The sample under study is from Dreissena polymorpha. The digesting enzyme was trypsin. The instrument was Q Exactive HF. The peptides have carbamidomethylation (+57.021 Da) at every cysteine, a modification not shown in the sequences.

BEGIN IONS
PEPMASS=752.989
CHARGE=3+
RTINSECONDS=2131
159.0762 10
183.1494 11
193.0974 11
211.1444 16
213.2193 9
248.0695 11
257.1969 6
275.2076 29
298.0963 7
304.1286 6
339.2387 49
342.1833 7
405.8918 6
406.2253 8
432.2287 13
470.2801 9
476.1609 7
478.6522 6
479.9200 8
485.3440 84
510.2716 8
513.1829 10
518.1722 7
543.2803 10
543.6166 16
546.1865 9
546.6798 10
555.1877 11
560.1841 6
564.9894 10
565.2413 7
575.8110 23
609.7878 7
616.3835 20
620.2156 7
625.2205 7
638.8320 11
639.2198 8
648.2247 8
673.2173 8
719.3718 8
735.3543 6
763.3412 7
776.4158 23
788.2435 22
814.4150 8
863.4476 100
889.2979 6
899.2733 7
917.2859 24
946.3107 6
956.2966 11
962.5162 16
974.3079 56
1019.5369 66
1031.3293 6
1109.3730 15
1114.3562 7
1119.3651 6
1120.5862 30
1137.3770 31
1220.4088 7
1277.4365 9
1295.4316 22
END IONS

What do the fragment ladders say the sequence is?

The neutral mass calculated from the precursor m/z 752.989 and charge 3+ is 2255.945 Da.

Stepping through the y ions from the C-terminus, beginning from water plus a proton (19.018):
y2 275.2076: +256.1898 = tentatively K + K
y4 485.3440: +210.1364 = a gap that fits L/I + P (order open)
y5 616.3835: +131.0395 = M
y6 776.4158: +160.0323 = C(+57.02)
y7 863.4476: +87.0318 = S
y8 962.5162: +99.0686 = V
y9 1019.5369: +57.0207 = G
y10 1120.5862: +101.0493 = T
Difference between MH+ and the last y ion: 1136.37 = an open gap

The b series is read from the N-terminus and starts from a proton (1.007):
b 513.1829: +512.1756 = an open gap
b 673.2173: +160.0344 = C(+57.02)
b 788.2435: +115.0262 = D
b 917.2859: +129.0424 = E
b 974.3079: +57.0220 = G
b 1137.3770: +163.0691 = Y
b 1295.4316: +158.0546 = a gap that fits A + S, or G + T (order open)

Sequence with mass gaps: [gap 512.1756]CDEGYTGVSCM[gap 210.1364][gap 256.1898].

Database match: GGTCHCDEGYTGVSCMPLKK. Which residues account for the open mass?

512.1756 Da is GGTC[Carbamidomethyl]H, whose residues add up to 512.180.
210.1364 Da is PL, whose residues add up to 210.137.
256.1898 Da is KK, whose residues add up to 256.190.
Calculated mass 2255.943 Da; observed 2255.945 Da.

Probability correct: 0.99
Ion assignments:
internal GT: 159.0762
internal PL-CO: 183.1494
internal PL: 211.1444
internal SC: 248.0695
y2-H2O: 257.1969
y2: 275.2076
internal CH: 298.0963
internal PLK: 339.2387
internal MPL: 342.1833
y7++: 432.2287
internal MPLK: 470.2801
internal SCMP: 476.1609
b9-H2O++: 478.6522
y4: 485.3440
y9++: 510.2716
b5: 513.1829
b10-H2O++: 560.1841
y5: 616.3835
b12-H2O++: 639.2198
b12++: 648.2247
b6: 673.2173
y13++: 735.3543
y6: 776.4158
b7: 788.2435
y7: 863.4476
a8: 889.2979
b8-H2O: 899.2733
b8: 917.2859
a9: 946.3107
b9-H2O: 956.2966
y8: 962.5162
b9: 974.3079
y9: 1019.5369
a10: 1109.3730
b10-H2O: 1119.3651
y10: 1120.5862
b10: 1137.3770
b11-H2O: 1220.4088
b12-H2O: 1277.4365
b12: 1295.4316